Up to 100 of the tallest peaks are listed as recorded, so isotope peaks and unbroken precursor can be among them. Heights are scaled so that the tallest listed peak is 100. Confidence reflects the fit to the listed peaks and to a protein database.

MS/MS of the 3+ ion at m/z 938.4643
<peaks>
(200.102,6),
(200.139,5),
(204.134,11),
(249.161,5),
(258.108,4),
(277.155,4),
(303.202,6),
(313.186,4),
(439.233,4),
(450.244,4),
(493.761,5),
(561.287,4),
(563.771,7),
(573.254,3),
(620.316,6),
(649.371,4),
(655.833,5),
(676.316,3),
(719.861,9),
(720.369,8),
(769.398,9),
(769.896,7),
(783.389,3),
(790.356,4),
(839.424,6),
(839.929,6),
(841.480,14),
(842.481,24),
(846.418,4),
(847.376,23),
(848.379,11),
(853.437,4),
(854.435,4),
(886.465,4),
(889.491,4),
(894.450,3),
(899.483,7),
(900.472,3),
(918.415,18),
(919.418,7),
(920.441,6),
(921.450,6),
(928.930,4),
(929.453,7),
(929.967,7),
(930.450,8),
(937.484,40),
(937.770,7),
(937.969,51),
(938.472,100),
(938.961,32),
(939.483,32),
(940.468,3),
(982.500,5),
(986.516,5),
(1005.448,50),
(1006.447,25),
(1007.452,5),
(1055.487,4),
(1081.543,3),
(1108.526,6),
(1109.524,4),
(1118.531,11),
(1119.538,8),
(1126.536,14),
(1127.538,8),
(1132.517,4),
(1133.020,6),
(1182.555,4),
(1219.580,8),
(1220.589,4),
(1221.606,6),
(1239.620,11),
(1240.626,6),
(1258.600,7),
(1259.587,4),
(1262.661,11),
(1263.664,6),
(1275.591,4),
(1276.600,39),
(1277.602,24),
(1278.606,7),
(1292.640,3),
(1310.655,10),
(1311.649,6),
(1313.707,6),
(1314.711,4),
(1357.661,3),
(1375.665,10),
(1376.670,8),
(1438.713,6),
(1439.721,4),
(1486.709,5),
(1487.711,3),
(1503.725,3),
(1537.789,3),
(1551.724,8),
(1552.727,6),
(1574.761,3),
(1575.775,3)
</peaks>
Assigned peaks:
mz,ion
204.134,y2+ +GK
303.202,y3+ +V
561.287,y5+ +EE
676.316,y6+ +D
790.356,y7+ +N
847.376,y8+ +G
918.415,y9+ +A
1005.448,y10+ +S
1118.531,y11+ +I
1219.580,y12+ +T
1276.600,y13+ +G
1375.665,y14+ +V
1503.725,y15+ +Q
1574.761,y16+ +A
258.108,b2+ +EQ
853.437,b8+
940.468,b9+ +S
1126.536,b11+ +N[Deamidated]A
563.771,b11++
1239.620,b12+ +I
620.316,b12++
1310.655,b13+ +A
655.833,b13++
1438.713,b14+ +Q
719.861,b14++
1537.789,b15+ +V
769.398,b15++
1258.600,y13-H2O+
1357.661,y14-H2O+
1486.709,y15-NH3+
439.233,b4-H2O+
649.371,b6-H2O+
1108.526,b11-H2O+
1221.606,b12-H2O+
1292.640,b13-H2O+
839.424,b17-H2O++
200.102,int(QA)
200.139,int(AK)
313.186,int(IAQ)
720.369,b14++ iso1
769.896,b15++ iso1
839.929,b17-H2O++ iso1
848.379,y8+ iso1
854.435,b8+ iso1
919.418,y9+ iso1
1006.447,y10+ iso1
1007.452,y10+ iso2
1109.524,b11-H2O+ iso1
1119.538,y11+ iso1
1127.538,b11+ iso1
1220.589,y12+ iso1
1240.626,b12+ iso1
1277.602,y13+ iso1
1278.606,y13+ iso2
1311.649,b13+ iso1
1376.670,y14+ iso1
1439.721,b14+ iso1
1487.711,y15-NH3+ iso1
1575.775,y16+ iso1
Proposed sequence: EQAKPIADSN[Deamidated]AIAQVGTISAGNDEEVGK (98%)
Theoretical neutral mass: 2812.3727 Da; Error: -0.6 ppm; Matched intensity: 52%; Cleavages seen: 18 of 27; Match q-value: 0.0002; Measured neutral mass: 2812.371 Da; Residues whose order the peaks leave open: E1-Q2, A3-D8, N10-A11, G27-K28

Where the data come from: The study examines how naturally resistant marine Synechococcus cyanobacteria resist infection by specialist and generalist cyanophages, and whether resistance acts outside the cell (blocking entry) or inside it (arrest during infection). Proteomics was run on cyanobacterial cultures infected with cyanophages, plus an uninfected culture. Recorded for this sample: organism: Synechococcus; treatment: uninfected. Proteolysis was carried out with trypsin. MS/MS on Q Exactive, fragmentation by HCD.